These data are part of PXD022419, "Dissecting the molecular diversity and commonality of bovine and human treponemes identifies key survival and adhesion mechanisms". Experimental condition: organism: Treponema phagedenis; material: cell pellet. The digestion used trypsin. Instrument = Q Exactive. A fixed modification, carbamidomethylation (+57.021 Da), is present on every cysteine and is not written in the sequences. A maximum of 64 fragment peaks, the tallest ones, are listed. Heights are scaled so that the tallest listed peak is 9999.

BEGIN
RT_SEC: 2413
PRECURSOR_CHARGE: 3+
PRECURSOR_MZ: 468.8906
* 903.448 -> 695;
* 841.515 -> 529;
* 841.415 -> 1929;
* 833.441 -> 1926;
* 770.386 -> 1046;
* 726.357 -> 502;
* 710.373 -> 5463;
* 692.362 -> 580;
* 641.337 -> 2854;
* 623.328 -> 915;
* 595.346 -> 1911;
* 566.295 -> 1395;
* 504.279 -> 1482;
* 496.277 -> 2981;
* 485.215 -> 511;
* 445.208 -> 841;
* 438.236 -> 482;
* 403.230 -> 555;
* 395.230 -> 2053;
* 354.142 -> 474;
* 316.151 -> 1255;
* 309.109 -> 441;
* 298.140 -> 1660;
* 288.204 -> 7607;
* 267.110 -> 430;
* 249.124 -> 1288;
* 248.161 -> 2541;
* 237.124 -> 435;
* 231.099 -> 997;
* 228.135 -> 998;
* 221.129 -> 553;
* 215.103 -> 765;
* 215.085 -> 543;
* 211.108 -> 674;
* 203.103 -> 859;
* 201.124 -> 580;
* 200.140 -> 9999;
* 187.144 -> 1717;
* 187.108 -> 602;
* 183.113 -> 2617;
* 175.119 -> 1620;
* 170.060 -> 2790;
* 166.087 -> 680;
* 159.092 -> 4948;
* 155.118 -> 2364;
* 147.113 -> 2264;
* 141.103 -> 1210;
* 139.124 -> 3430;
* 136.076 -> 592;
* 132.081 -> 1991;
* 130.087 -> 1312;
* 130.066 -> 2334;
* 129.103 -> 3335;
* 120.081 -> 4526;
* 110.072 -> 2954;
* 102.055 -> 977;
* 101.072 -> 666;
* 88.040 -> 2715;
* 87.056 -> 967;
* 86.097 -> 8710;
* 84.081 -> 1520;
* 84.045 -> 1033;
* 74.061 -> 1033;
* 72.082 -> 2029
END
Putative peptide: WTEFAEHTDLR
Match probability: 0.99
Runners-up: -
Theoretical neutral mass: 1403.6470 Da
Precursor error: +2.1 ppm
Share of listed intensity explained: 38%
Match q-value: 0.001
Residues the ladder does not order: W1-F4
Fragment annotation: 74.061 = immonium T, 84.045 = immonium E-H2O, 86.097 = immonium L/I, 88.040 = immonium D, 102.055 = immonium E, 110.072 = immonium H, 120.081 = immonium F, 159.092 = immonium W, 175.119 = y(1), 288.204 = y(2), 354.142 = internal-HTD, 403.230 = y(3), 485.215 = internal-FAEH, 504.279 = y(4), 623.328 = y(5)-H2O, 641.337 = y(5), 770.386 = y(6), 841.415 = y(7)
Probable co-eluting peptide: NIDVTFTK, 2+, precursor 469.25. Ions: 147.113 = y(1), 228.135 = b(2), 248.161 = y(2), 395.230 = y(3), 496.277 = y(4), 595.346 = y(5), 710.373 = y(6)